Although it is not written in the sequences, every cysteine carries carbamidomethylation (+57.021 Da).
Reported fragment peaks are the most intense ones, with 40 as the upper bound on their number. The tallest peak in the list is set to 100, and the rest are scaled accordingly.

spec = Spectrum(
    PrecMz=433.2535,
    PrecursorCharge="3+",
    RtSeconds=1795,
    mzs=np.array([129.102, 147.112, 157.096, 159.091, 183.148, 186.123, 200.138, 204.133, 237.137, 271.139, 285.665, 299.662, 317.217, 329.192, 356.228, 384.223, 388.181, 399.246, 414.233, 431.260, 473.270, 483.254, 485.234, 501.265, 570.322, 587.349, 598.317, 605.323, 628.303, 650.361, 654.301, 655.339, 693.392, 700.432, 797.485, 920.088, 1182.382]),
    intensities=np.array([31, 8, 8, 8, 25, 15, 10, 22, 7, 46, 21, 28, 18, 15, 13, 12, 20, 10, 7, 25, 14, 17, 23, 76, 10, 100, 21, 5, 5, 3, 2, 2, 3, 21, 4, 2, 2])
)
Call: GKSDIPIGVNIGK
Confidence in the match: very strong
Modified residues: none
Elemental formula: C57H100N16O18
Calculated mass: 1296.7402 Da
Precursor mass error: -1.1 ppm
Backbone bonds with an ion: 9 of 12
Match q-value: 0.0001
Species: Mycolicibacterium smegmatis
Precursor neutral mass: 1296.739 Da
Stretches of unproven order: G1-K2, S3-D4, G8-V9
Labelled peaks:
587.349	y(6)
501.265	b(5)
271.139	GVN internal
129.102	y(1)-H2O
299.662	b(6) 2+
431.260	y(4)
204.133	y(2)
598.317	b(6)
285.665	y(6)-NH3 2+
700.432	y(7)
388.181	b(4)
317.217	y(3)
483.254	b(5)-H2O
186.123	b(2)
473.270	a(5)
384.223	IGVN internal
570.322	y(6)-NH3
399.246	y(8) 2+
157.096	GV internal
147.112	y(1)
414.233	y(4)-NH3
797.485	y(8)
693.392	b(7)-H2O

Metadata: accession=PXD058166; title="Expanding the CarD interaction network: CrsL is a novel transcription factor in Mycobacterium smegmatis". Sample source (organism): Mycolicibacterium smegmatis. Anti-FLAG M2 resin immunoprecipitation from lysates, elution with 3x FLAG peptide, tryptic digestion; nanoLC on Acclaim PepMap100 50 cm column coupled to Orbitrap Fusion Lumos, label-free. The sample: material: cells; genotype: ApeB-FLAG; treatment: anhydrotetracycline induction; dose: 10 ng/mL anhydrotetracycline; time: stationary phase (24 h); medium: Middlebrook 7H9 with 0.2% glycerol and 0.05% Tween 80; extract: anti-FLAG immunoprecipitation eluate. enzyme=trypsin. Spectra were recorded on Orbitrap Fusion Lumos using HCD fragmentation.